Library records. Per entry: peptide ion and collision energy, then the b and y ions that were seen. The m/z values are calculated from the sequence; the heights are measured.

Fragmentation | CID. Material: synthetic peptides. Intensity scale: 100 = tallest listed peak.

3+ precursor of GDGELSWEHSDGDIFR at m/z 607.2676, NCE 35
Mz 173.056 | intensity 1 | ann b2
Mz 175.119 | intensity 1 | ann y1
Mz 218.139 | intensity 1 | ann y3(2+)
Mz 230.077 | intensity 1 | ann b3
Mz 275.653 | intensity 1 | ann y4(2+)
Mz 304.164 | intensity 1 | ann y5(2+)
Mz 322.187 | intensity 1 | ann y2
Mz 359.120 | intensity 5 | ann b4
Mz 361.677 | intensity 1 | ann y6(2+)
Mz 405.193 | intensity 1 | ann y7(2+)
Mz 435.271 | intensity 6 | ann y3
Mz 472.204 | intensity 7 | ann b5
Mz 473.723 | intensity 7 | ann y8(2+)
Mz 506.212 | intensity 1 | ann b9(2+)
Mz 538.244 | intensity 7 | ann y9(2+)
Mz 550.298 | intensity 8 | ann y4
Mz 559.236 | intensity 3 | ann b6
Mz 607.241 | intensity 1 | ann b11(2+)
Mz 607.320 | intensity 1 | ann y5
Mz 631.283 | intensity 17 | ann y10(2+)
Mz 635.752 | intensity 1 | ann b12(2+)
Mz 674.799 | intensity 63 | ann y11(2+)
Mz 693.266 | intensity 2 | ann b13(2+)
Mz 722.347 | intensity 8 | ann y6
Mz 731.341 | intensity 100 | ann y12(2+)
Mz 745.315 | intensity 1 | ann b7
Mz 749.808 | intensity 1 | ann b14(2+)
Mz 795.863 | intensity 5 | ann y13(2+)
Mz 809.379 | intensity 2 | ann y7
Mz 824.374 | intensity 35 | ann y14(2+)
Mz 874.358 | intensity 1 | ann b8
Mz 946.438 | intensity 1 | ann y8
Mz 1011.417 | intensity 1 | ann b9
Mz 1075.480 | intensity 1 | ann y9
Mz 1098.449 | intensity 1 | ann b10
Mz 1385.524 | intensity 1 | ann b13

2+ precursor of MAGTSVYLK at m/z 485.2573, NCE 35
Mz 147.113 | intensity 1 | ann y1
Mz 203.085 | intensity 22 | ann b2
Mz 260.106 | intensity 4 | ann b3
Mz 260.197 | intensity 4 | ann y2
Mz 305.184 | intensity 1 | ann y5(2+)
Mz 361.154 | intensity 4 | ann b4
Mz 384.219 | intensity 1 | ann y7(2+)
Mz 419.737 | intensity 1 | ann y8(2+)
Mz 423.260 | intensity 4 | ann y3
Mz 448.186 | intensity 1 | ann b5
Mz 522.329 | intensity 3 | ann y4
Mz 547.254 | intensity 1 | ann b6
Mz 609.361 | intensity 16 | ann y5
Mz 710.318 | intensity 7 | ann b7
Mz 710.408 | intensity 7 | ann y6
Mz 767.430 | intensity 100 | ann y7
Mz 823.402 | intensity 3 | ann b8
Mz 838.467 | intensity 38 | ann y8

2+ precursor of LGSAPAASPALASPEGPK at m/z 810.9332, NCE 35
Mz 244.166 | intensity 1 | ann y2
Mz 258.145 | intensity 1 | ann b3
Mz 301.187 | intensity 4 | ann y3
Mz 329.182 | intensity 3 | ann b4
Mz 426.235 | intensity 1 | ann b5
Mz 430.230 | intensity 1 | ann y4
Mz 435.240 | intensity 1 | ann y9(2+)
Mz 483.766 | intensity 1 | ann y10(2+)
Mz 497.272 | intensity 3 | ann b6
Mz 527.282 | intensity 10 | ann y5
Mz 568.309 | intensity 7 | ann b7
Mz 598.320 | intensity 1 | ann y13(2+)
Mz 614.314 | intensity 18 | ann y6
Mz 646.846 | intensity 100 | ann y14(2+)
Mz 655.341 | intensity 11 | ann b8
Mz 682.364 | intensity 10 | ann y15(2+)
Mz 685.352 | intensity 13 | ann y7
Mz 725.880 | intensity 2 | ann y16(2+)
Mz 752.394 | intensity 1 | ann b9
Mz 754.391 | intensity 1 | ann y17(2+)
Mz 798.436 | intensity 5 | ann y8
Mz 823.431 | intensity 1 | ann b10
Mz 869.473 | intensity 2 | ann y9
Mz 936.515 | intensity 4 | ann b11
Mz 966.525 | intensity 85 | ann y10
Mz 1007.552 | intensity 6 | ann b12
Mz 1053.557 | intensity 55 | ann y11
Mz 1094.584 | intensity 3 | ann b13
Mz 1124.595 | intensity 18 | ann y12
Mz 1195.632 | intensity 5 | ann y13
Mz 1292.684 | intensity 48 | ann y14
Mz 1320.679 | intensity 3 | ann b15
Mz 1363.722 | intensity 1 | ann y15
Mz 1377.701 | intensity 1 | ann b16
Mz 1450.754 | intensity 1 | ann y16
Mz 1507.775 | intensity 1 | ann y17

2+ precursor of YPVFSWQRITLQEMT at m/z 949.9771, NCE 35
Mz 360.192 | intensity 2 | ann b3
Mz 380.149 | intensity 2 | ann y3
Mz 496.266 | intensity 1 | ann y8(2+)
Mz 507.260 | intensity 4 | ann b4
Mz 508.207 | intensity 6 | ann y4
Mz 532.769 | intensity 1 | ann b8(2+)
Mz 560.295 | intensity 1 | ann y9(2+)
Mz 589.311 | intensity 1 | ann b9(2+)
Mz 594.292 | intensity 2 | ann b5
Mz 621.291 | intensity 4 | ann y5
Mz 639.835 | intensity 1 | ann b10(2+)
Mz 653.335 | intensity 1 | ann y10(2+)
Mz 696.377 | intensity 3 | ann b11(2+)
Mz 696.851 | intensity 3 | ann y11(2+)
Mz 722.339 | intensity 3 | ann y6
Mz 760.406 | intensity 26 | ann b12(2+)
Mz 770.385 | intensity 1 | ann y12(2+)
Mz 780.372 | intensity 3 | ann b6
Mz 824.928 | intensity 100 | ann b13(2+)
Mz 835.423 | intensity 3 | ann y7
Mz 868.445 | intensity 4 | ann y14(2+)
Mz 890.448 | intensity 50 | ann b14(2+)
Mz 908.430 | intensity 4 | ann b7
Mz 991.524 | intensity 8 | ann y8
Mz 1064.531 | intensity 7 | ann b8
Mz 1119.583 | intensity 6 | ann y9
Mz 1177.615 | intensity 23 | ann b9
Mz 1278.663 | intensity 21 | ann b10
Mz 1305.662 | intensity 6 | ann y10
Mz 1391.747 | intensity 29 | ann b11
Mz 1392.694 | intensity 37 | ann y11
Mz 1519.806 | intensity 14 | ann b12
Mz 1539.762 | intensity 8 | ann y12
Mz 1638.831 | intensity 2 | ann y13
Mz 1648.848 | intensity 3 | ann b13
Mz 1735.884 | intensity 1 | ann y14
Mz 1779.889 | intensity 1 | ann b14

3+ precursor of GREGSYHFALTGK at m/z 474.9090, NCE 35
Mz 147.113 | intensity 7 | ann y1
Mz 153.095 | intensity 1 | ann y3(2+)
Mz 172.090 | intensity 1 | ann b3(2+)
Mz 200.601 | intensity 2 | ann b4(2+)
Mz 204.134 | intensity 8 | ann y2
Mz 209.637 | intensity 2 | ann y4(2+)
Mz 214.130 | intensity 4 | ann b2
Mz 244.117 | intensity 4 | ann b5(2+)
Mz 245.155 | intensity 8 | ann y5(2+)
Mz 305.182 | intensity 14 | ann y3
Mz 318.689 | intensity 2 | ann y6(2+)
Mz 343.172 | intensity 8 | ann b3
Mz 387.219 | intensity 37 | ann y7(2+)
Mz 394.178 | intensity 96 | ann b7(2+)
Mz 400.194 | intensity 8 | ann b4
Mz 418.266 | intensity 30 | ann y4
Mz 467.712 | intensity 60 | ann b8(2+)
Mz 468.751 | intensity 58 | ann y8(2+)
Mz 487.226 | intensity 7 | ann b5
Mz 489.303 | intensity 54 | ann y5
Mz 503.230 | intensity 66 | ann b9(2+)
Mz 512.267 | intensity 2 | ann y9(2+)
Mz 540.777 | intensity 5 | ann y10(2+)
Mz 559.773 | intensity 31 | ann b10(2+)
Mz 605.299 | intensity 8 | ann y11(2+)
Mz 610.296 | intensity 14 | ann b11(2+)
Mz 636.372 | intensity 100 | ann y6
Mz 638.807 | intensity 30 | ann b12(2+)
Mz 650.289 | intensity 56 | ann b6
Mz 683.349 | intensity 3 | ann y12(2+)
Mz 773.430 | intensity 7 | ann y7
Mz 787.348 | intensity 9 | ann b7
Mz 934.417 | intensity 2 | ann b8
Mz 936.494 | intensity 1 | ann y8
Mz 1005.454 | intensity 2 | ann b9
Mz 1118.538 | intensity 1 | ann b10